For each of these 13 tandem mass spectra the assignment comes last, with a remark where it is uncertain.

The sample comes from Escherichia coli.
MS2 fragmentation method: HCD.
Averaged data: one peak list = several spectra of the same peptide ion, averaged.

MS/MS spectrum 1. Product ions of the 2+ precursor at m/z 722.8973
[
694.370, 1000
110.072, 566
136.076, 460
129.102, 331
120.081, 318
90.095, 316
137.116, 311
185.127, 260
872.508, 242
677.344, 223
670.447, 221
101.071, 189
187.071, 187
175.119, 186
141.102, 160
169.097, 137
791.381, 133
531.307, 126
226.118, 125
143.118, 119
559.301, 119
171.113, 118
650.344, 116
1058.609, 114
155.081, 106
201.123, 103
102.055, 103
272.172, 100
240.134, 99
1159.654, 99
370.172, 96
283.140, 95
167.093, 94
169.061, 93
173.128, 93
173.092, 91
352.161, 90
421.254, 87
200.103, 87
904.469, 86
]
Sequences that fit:
- EGVTSVSDK(+8.01)LHVR(+10.01) | 99%
Share of listed intensity explained: 26%
Ion assignments: 185.127 -> y1, 421.254 -> y3, 670.447 -> y5, 872.508 -> y7, 1058.609 -> y9, 1159.654 -> y10, 187.071 -> b2, 169.061 -> b2-H2O, 102.055 -> a1, 110.072 -> imm. H

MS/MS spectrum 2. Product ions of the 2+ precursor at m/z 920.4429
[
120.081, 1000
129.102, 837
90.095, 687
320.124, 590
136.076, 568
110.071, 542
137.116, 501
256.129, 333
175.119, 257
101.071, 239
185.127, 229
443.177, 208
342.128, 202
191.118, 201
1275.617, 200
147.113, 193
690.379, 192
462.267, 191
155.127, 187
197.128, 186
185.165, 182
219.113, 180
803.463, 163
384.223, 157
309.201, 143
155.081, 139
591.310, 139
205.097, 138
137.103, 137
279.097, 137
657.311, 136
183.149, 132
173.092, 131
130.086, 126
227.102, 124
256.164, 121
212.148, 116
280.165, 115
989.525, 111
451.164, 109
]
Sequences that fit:
- FGDVGADTLGHIAEAC(+57.02)AK(+8.01) | 60%
Ion assignments: 155.127 -> y1, 657.311 -> y6, 205.097 -> b2, 320.124 -> b3, 137.116 -> y1-H2O, 1275.617 -> y12-H2O, 110.071 -> imm. H, 120.081 -> imm. F

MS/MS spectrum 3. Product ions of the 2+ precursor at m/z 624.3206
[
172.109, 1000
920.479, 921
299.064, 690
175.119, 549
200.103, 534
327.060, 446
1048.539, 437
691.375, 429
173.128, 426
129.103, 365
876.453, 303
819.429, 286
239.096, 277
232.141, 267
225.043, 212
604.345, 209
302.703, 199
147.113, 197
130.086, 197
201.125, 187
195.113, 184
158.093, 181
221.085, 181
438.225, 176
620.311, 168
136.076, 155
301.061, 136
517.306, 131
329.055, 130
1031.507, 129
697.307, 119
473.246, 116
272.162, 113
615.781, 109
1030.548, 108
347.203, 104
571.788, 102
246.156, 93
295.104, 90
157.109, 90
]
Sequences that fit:
- (+57.02)-AAQTQSSGLTAR | 99%
Share of listed intensity explained: 48%
Ion assignments: 175.119 -> y1, 246.156 -> y2, 347.203 -> y3, 517.306 -> y5, 604.345 -> y6, 691.375 -> y7, 819.429 -> y8, 920.479 -> y9, 1048.539 -> y10, 200.103 -> b2, 157.109 -> y1-H2O, 158.093 -> y1-NH3, 1031.507 -> y10-NH3, 172.109 -> a2, 272.162 -> GLT internal

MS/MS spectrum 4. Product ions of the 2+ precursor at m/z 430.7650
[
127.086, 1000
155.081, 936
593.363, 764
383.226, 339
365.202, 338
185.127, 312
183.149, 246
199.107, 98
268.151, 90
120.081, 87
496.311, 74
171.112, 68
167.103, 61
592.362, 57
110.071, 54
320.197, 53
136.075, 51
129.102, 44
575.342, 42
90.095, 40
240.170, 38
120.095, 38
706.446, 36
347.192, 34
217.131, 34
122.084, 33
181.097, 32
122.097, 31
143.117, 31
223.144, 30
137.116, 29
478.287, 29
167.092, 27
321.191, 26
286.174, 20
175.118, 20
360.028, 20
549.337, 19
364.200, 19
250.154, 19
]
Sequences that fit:
- GPIPLPTR(+10.01) | 99%
Share of listed intensity explained: 70%
Ion assignments: 185.127 -> y1, 286.174 -> y2, 383.226 -> y3, 496.311 -> y4, 593.363 -> y5, 706.446 -> y6, 155.081 -> b2, 250.154 -> b3-H2O, 127.086 -> a2, 240.170 -> a3, 171.112 -> PT-CO internal, 181.097 -> PT-H2O internal, 199.107 -> PT internal

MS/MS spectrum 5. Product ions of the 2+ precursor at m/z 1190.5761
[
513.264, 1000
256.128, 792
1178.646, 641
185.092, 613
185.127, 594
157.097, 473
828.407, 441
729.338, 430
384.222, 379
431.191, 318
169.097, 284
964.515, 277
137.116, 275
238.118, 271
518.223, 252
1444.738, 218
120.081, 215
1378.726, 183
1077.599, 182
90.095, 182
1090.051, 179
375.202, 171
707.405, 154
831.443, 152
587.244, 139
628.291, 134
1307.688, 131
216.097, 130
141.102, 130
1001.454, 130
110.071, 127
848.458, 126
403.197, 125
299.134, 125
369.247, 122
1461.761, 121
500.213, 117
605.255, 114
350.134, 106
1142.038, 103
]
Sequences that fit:
- SPAFDSIM(+57.02)AETLK(+57.02)VTDEAQR(+57.02) | 55%
- SPAFDSIM(+57.02)AETLKVTDE(+57.02)AQR(+57.02) | 10%
- SPAFDSIM(+57.02)AETLKVTD(+57.02)EAQR(+57.02) | 10%
- SPAFDSIM(+57.02)AE(+57.02)TLKVTDEAQR(+57.02) | 10%
The site of the modification is ambiguous.
Ion assignments (first sequence): 185.092 -> b2, 256.128 -> b3, 403.197 -> b4, 518.223 -> b5, 605.255 -> b6, 238.118 -> b3-H2O, 500.213 -> b5-H2O, 587.244 -> b6-H2O, 157.097 -> a2, 375.202 -> a4, 350.134 -> FDS internal, 431.191 -> PAFD internal, 120.081 -> imm. F

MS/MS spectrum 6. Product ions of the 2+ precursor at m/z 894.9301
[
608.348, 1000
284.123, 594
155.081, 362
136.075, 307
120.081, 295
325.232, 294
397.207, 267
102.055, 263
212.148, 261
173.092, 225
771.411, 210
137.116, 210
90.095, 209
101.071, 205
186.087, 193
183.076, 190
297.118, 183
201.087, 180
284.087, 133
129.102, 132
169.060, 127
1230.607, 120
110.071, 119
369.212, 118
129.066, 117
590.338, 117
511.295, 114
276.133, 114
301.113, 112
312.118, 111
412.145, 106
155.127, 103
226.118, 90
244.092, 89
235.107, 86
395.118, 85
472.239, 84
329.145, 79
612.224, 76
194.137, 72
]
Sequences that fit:
- EAEGQDFQLYPGELGK(+8.01) | 90%
Share of listed intensity explained: 77%
Ion assignments: 155.127 -> y1, 212.148 -> y2, 325.232 -> y3, 511.295 -> y5, 608.348 -> y6, 771.411 -> y7, 201.087 -> b2, 137.116 -> y1-H2O, 194.137 -> y2-H2O, 590.338 -> y6-H2O, 183.076 -> b2-H2O, 312.118 -> b3-H2O, 612.224 -> b6-H2O, 102.055 -> a1, 173.092 -> a2, 155.081 -> PG internal, 186.087 -> GQ internal, 244.092 -> QD internal, 276.133 -> FQ internal, 284.123 -> PGE internal, 301.113 -> GQD internal, 397.207 -> PGEL internal, 101.071 -> imm. Q, 120.081 -> imm. F, 136.075 -> imm. Y

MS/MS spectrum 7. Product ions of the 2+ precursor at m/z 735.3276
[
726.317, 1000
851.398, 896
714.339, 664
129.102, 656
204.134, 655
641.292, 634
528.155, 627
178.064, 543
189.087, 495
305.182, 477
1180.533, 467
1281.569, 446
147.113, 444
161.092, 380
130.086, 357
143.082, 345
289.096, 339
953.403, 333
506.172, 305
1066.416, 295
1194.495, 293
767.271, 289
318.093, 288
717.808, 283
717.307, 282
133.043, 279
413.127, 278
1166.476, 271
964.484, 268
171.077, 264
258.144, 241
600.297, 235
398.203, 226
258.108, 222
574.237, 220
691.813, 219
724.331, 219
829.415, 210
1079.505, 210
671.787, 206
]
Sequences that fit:
- STSDDIHNTTATGK + a sodium ion in place of a proton (+21.982 Da) (site open) | 99%
Ion assignments: 147.113 -> y1, 204.134 -> y2, 305.182 -> y3, 829.415 -> y8, 1281.569 -> y12, 641.292 -> y12²⁺, 691.813 -> y13²⁺, 189.087 -> b2, 413.127 -> b4, 528.155 -> b5, 129.102 -> y1-H2O, 130.086 -> y1-NH3, 171.077 -> b2-H2O, 258.108 -> b3-H2O, 574.237 -> b11-H2O²⁺, 161.092 -> a2, 726.317 -> prec-H2O²⁺

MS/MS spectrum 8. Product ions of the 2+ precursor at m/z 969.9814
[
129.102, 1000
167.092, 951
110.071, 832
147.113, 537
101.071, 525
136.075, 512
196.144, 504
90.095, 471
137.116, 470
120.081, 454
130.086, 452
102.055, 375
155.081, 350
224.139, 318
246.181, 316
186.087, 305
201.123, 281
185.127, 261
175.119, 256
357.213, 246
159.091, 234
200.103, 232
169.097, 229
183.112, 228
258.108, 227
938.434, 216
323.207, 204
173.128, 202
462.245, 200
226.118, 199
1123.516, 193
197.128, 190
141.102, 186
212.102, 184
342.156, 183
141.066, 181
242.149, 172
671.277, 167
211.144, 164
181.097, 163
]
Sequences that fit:
- ANPGIH(+57.02)FDVDLEAQEVK | 70%
- ANPGIHFD(+57.02)VDLEAQEVK | 10%
- ANPGIHFDVD(+57.02)LEAQEVK | 5%
The site of the modification is ambiguous.
Ion assignments (first sequence): 147.113 -> y1, 246.181 -> y2, 186.087 -> b2, 1123.516 -> b10, 129.102 -> y1-H2O, 130.086 -> y1-NH3, 357.213 -> y3-H2O, 462.245 -> PGIH(+57.02) internal, 101.071 -> imm. Q, 102.055 -> imm. E, 110.071 -> imm. H, 120.081 -> imm. F

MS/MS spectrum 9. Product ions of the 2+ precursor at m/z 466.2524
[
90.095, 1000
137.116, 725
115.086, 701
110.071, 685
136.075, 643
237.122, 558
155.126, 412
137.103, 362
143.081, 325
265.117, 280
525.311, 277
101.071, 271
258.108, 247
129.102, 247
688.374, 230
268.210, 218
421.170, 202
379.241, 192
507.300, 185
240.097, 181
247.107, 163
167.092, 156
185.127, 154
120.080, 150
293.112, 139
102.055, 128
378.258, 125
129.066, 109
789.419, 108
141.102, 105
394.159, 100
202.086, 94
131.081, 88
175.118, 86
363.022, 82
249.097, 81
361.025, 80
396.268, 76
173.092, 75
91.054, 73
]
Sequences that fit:
- AATYEQIK(+8.01) | 99%
Share of listed intensity explained: 49%
Ion assignments: 155.126 -> y1, 268.210 -> y2, 396.268 -> y3, 525.311 -> y4, 688.374 -> y5, 789.419 -> y6, 143.081 -> b2, 137.116 -> y1-H2O, 378.258 -> y3-H2O, 379.241 -> y3-NH3, 507.300 -> y4-H2O, 115.086 -> a2, 394.159 -> TYE internal, 421.170 -> YEQ internal, 101.071 -> imm. Q, 102.055 -> imm. E, 136.075 -> imm. Y

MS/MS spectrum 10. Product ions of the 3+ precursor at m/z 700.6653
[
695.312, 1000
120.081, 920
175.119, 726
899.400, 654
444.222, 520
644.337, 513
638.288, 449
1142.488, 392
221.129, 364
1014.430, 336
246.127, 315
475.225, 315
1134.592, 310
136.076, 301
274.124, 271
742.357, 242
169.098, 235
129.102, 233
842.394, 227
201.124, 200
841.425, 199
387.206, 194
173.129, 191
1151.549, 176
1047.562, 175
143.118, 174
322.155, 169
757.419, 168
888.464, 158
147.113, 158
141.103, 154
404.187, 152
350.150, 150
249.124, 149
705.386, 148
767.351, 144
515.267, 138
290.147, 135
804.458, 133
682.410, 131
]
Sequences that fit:
- C(+57.02)LIQSGTVVGADGFGYANDR | 99%
Share of listed intensity explained: 61%
Ion assignments: 175.119 -> y1, 290.147 -> y2, 404.187 -> y3, 475.225 -> y4, 638.288 -> y5, 695.312 -> y6, 899.400 -> y8, 1014.430 -> y9, 1142.488 -> y11, 274.124 -> b2, 387.206 -> b3, 515.267 -> b4, 742.357 -> b7-H2O, 841.425 -> b8-H2O, 246.127 -> a2, 173.129 -> TV-CO internal, 201.124 -> TV internal, 120.081 -> imm. F, 136.076 -> imm. Y

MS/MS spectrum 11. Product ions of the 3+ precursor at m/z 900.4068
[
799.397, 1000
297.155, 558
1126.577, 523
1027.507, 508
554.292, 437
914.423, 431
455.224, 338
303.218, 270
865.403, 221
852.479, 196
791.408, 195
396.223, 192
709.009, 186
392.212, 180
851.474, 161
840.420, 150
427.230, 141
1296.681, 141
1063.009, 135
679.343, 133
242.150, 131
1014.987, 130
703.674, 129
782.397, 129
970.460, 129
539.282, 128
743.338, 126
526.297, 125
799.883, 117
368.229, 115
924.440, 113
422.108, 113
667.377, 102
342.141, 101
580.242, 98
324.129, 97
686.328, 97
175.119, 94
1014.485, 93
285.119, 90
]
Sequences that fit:
- DGMEEY(+79.97)IRNNTGLVIDPYFSGTK | 55%
- DGMEEYIRNNT(+79.97)GLVIDPYFSGTK | 35%
The site of the modification is ambiguous.
Ion assignments (first sequence): 392.212 -> y4, 539.282 -> y5, 799.397 -> y7, 914.423 -> y8, 1027.507 -> y9, 1126.577 -> y10, 1296.681 -> y12

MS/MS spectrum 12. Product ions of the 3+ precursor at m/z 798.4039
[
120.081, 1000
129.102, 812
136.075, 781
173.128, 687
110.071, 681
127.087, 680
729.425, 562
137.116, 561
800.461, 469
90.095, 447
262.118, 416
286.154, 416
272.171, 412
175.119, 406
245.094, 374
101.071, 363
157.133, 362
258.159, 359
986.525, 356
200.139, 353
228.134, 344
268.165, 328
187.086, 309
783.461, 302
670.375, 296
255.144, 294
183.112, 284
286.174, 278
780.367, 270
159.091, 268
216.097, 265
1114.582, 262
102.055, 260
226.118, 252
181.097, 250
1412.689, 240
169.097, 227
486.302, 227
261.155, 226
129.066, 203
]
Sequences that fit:
- IATVTNFPHGNDDIDIALAETR(+10.01) | 60%
Ion assignments: 670.375 -> y6, 783.461 -> y7, 1412.689 -> y13, 286.174 -> b3, 268.165 -> b3-H2O, 157.133 -> a2, 102.055 -> imm. E, 110.071 -> imm. H, 120.081 -> imm. F

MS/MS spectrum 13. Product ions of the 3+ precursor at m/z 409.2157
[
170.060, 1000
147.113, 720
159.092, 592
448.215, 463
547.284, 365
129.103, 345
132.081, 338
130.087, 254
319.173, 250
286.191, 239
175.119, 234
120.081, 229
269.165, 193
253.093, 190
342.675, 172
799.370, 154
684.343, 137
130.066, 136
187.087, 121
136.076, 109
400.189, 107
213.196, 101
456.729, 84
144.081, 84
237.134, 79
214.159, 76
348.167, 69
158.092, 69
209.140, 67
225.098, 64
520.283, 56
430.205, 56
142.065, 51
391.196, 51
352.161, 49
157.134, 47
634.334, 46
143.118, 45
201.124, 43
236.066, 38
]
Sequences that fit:
- WI(+14.02)LDHVEGSR | 99%
Share of listed intensity explained: 46%
Ion assignments: 175.119 -> y1, 319.173 -> y3, 448.215 -> y4, 547.284 -> y5, 684.343 -> y6, 342.675 -> y6²⁺, 799.370 -> y7, 400.189 -> y7²⁺, 456.729 -> y8²⁺, 520.283 -> y9²⁺, 158.092 -> y1-NH3, 430.205 -> y4-H2O, 286.191 -> a2, 209.140 -> HV-CO internal, 225.098 -> DH-CO internal, 237.134 -> HV internal, 253.093 -> DH internal, 352.161 -> DHV internal, 159.092 -> imm. W